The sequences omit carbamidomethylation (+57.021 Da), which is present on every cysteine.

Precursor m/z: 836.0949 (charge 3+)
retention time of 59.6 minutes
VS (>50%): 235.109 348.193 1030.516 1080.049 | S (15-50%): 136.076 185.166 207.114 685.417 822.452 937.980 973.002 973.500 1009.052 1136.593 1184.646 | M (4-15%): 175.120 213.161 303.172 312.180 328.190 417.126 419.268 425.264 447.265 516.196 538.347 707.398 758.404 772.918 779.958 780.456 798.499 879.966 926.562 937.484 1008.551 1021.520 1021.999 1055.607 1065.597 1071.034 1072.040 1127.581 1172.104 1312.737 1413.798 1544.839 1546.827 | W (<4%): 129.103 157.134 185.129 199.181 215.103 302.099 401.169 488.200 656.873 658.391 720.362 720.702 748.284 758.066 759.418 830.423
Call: YALVDADDVMTKEEQIFLLHR
Certainty: secure, 99%
PTMs: none
Molecular formula: C112H176N28O35S
Precursor mass error: +2.2 ppm
Explained intensity: 90%
Bond coverage: 20 of 20
Protein's organism: Homo sapiens
Ions assigned: 136.076 (Imm-Y) | 157.134 (int AL-CO) | 175.120 (y1) | 185.129 (int AL) | 185.166 (int LV-CO) | 207.114 (a2) | 213.161 (int LV) | 215.103 (int VD) | 235.109 (b2) | 302.099 (int DAD) | 312.180 (y2) | 328.190 (int LVD) | 348.193 (b3) | 401.169 (int VDAD) | 417.126 (int DADD) | 419.268 (a4) | 425.264 (y3) | 447.265 (b4) | 538.347 (y4) | 656.873 (y10²⁺) | 685.417 (y5) | 707.398 (y11²⁺) | 758.066 (y19³⁺) | 758.404 (y19³⁺+i) | 772.918 (y12²⁺) | 798.499 (y6) | 822.452 (y13²⁺) | 830.423 (p-NH3³⁺) | 879.966 (y14²⁺) | 926.562 (y7) | 937.484 (y15²⁺) | 937.980 (y15²⁺+i) | 973.002 (y16²⁺) | 973.500 (y16²⁺+i) | 1021.520 (y17-H2O²⁺) | 1021.999 (y17-NH3²⁺) | 1030.516 (y17²⁺) | 1055.607 (y8) | 1071.034 (y18-H2O²⁺) | 1080.049 (y18²⁺) | 1127.581 (y19-H2O²⁺) | 1136.593 (y19²⁺) | 1172.104 (y20²⁺) | 1184.646 (y9) | 1312.737 (y10) | 1413.798 (y11) | 1544.839 (y12)

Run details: Sampled organism(s): Homo sapiens. Fragmentation | HCD.